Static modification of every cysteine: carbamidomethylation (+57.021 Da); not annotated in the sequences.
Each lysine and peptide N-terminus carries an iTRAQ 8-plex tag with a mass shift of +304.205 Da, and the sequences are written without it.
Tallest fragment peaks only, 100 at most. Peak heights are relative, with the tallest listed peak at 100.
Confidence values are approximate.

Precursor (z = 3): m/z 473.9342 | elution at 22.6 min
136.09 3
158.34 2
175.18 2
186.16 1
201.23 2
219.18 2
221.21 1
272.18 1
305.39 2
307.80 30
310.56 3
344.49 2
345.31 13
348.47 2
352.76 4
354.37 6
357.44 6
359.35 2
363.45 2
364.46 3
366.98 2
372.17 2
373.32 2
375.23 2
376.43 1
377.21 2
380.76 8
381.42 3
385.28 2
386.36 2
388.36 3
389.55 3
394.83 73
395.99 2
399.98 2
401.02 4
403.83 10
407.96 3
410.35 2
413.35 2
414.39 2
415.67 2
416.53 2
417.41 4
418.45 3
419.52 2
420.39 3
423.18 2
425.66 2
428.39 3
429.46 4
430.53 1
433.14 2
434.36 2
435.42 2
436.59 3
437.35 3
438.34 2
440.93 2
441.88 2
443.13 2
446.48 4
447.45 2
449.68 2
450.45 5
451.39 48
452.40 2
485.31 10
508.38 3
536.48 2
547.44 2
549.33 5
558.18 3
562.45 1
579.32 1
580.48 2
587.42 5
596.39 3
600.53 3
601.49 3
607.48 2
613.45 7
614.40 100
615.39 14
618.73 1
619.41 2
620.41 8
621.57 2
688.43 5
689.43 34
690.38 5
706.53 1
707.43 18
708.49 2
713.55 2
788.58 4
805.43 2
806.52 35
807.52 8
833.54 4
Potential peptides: {"DEASVYK": "very high, 99%"}
Modified residues: only the fixed ones
Chemical formula: C49[13C]14H102N14[15N]2O20
Explained intensity: 68%
Cleavages seen: 6 of 6
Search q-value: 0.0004
Observed mass: 1418.781 Da
Assignments: 451.39 [y1+]; 614.40 [y2+]; 307.80 [y2++]; 713.55 [y3+]; 420.39 [b1+]; 549.33 [b2+]; 620.41 [b3+]; 707.43 [b4+]; 806.52 [b5+]; 403.83 [b5++]; 485.31 [b6++]; 596.39 [y2-H2O+]; 689.43 [b4-H2O+]; 345.31 [b4-H2O++]; 394.83 [b5-H2O++]; 136.09 [Y immonium]; 452.40 [y1+ 13C]; 615.39 [y2+ 13C]; 621.57 [b3+ 13C]; 690.38 [b4-H2O+ 13C]; 708.49 [b4+ 13C]; 807.52 [b5+ 13C]

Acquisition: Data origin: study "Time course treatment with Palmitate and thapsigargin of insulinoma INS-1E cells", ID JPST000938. The sample analysed here came from Rattus rattus. Digestion enzyme: trypsin. Acquisition details: instrument LTQ Orbitrap Velos, fragmentation CID. MS2 resolution: low (0.5 m/z tolerance).